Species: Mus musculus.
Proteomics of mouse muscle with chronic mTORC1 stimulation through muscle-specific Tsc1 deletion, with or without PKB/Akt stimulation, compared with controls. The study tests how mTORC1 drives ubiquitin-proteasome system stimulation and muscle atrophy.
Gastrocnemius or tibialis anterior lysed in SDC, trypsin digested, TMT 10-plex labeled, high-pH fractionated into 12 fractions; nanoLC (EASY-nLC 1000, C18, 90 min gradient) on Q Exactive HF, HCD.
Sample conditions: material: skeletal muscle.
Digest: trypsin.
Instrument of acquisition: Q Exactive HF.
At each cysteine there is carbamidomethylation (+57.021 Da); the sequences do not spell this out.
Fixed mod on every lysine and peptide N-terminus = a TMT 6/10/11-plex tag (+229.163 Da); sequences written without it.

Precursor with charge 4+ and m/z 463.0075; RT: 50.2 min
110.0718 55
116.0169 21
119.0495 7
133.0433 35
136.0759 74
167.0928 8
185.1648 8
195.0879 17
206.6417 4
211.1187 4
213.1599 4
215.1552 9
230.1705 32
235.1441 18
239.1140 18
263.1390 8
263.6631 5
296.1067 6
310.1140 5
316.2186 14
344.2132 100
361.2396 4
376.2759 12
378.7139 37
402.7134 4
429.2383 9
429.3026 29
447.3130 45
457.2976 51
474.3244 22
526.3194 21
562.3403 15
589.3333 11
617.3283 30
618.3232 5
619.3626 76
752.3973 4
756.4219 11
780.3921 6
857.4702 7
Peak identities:
ion	m/z
b(1)	344.2132
y(4)	619.3626
Y immonium	136.0759
H immonium	110.0718
b(2)	457.2976
y(2)	447.3130
y(5)++	378.7139
C(cam) immonium	133.0433
tag ion	230.1705
b(3)	617.3283
a(2)	429.3026
int(TH)	239.1140
int(YV-CO)	235.1441
int(HG)	195.0879
y(3)	562.3403
a(1)	316.2186
y(1)	376.2759
y(5)	756.4219
a(3)	589.3333
y(6)++	429.2383
int(HG-CO)	167.0928
int(YV)	263.1390
int(VI-CO)	185.1648
y(6)	857.4702
b(4)	780.3921
int(HGD)	310.1140
a(4)	752.3973
int(TH-CO)	211.1187
int(VI)	213.1599
Peptide: NICYVITHGDAK, probability 99%
Modified residues: only the fixed ones
Formula: C76[13C]8H135N19[15N]2O23S
Intensity explained: 87%
Bonds covered: 10 of 11
Precursor neutral mass: 1848.001 Da
Residues the ladder does not order: V5-I6